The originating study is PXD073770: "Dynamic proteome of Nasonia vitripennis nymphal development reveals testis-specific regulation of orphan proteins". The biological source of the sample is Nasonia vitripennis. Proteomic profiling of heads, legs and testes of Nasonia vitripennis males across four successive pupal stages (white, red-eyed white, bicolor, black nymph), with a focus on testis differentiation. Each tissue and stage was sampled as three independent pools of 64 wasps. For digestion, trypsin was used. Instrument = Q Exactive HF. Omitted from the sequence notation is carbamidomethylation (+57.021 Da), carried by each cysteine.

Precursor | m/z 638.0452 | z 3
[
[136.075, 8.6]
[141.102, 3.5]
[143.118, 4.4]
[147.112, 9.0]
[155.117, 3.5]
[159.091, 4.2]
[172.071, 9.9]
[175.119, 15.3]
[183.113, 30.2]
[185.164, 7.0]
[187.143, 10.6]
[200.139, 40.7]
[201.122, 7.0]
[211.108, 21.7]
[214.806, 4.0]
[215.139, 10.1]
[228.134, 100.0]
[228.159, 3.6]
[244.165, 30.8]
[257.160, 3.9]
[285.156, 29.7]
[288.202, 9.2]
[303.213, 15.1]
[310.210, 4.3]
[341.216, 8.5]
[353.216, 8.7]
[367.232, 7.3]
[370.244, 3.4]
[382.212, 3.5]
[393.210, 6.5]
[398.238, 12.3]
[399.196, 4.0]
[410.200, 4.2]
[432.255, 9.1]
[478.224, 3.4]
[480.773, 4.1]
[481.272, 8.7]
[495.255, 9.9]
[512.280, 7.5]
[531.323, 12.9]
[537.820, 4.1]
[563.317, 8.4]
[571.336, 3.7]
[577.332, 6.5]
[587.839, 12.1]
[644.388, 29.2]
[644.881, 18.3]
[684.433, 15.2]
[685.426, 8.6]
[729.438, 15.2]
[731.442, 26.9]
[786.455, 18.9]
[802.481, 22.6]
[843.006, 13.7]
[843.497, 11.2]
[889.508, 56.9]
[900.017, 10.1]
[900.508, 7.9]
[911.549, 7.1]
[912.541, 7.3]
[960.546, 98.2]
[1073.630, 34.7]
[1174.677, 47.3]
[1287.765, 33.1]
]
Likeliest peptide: INLNGILTIASASLVEKR
Probability: 0.99
Modified residues: none
Stretches of unproven order: S13-L14
Interpreted peaks: int(NG) = 172.071, y1 = 175.119, int(SL-H2O) = 183.113, int(LT-CO) = 187.143, a2 = 200.139, int(SL) = 201.122, b2-NH3 = 211.108, int(LT) = 215.139, b2 = 228.134, y4-H2O++ = 257.160, int(LNG) = 285.156, y2 = 303.213, b3 = 341.216, int(LNGI) = 398.238, int(NLNG) = 399.196, y3 = 432.255, y9++ = 480.773, b5-NH3 = 495.255, b5 = 512.280, y4 = 531.323, y11++ = 587.839, y12++ = 644.388, y14++ = 729.438, y6 = 731.442, y15++ = 786.455, y7 = 802.481, y16++ = 843.006, y8 = 889.508, y17++ = 900.017, y9 = 960.546, y10 = 1073.630, y11 = 1174.677, y12 = 1287.765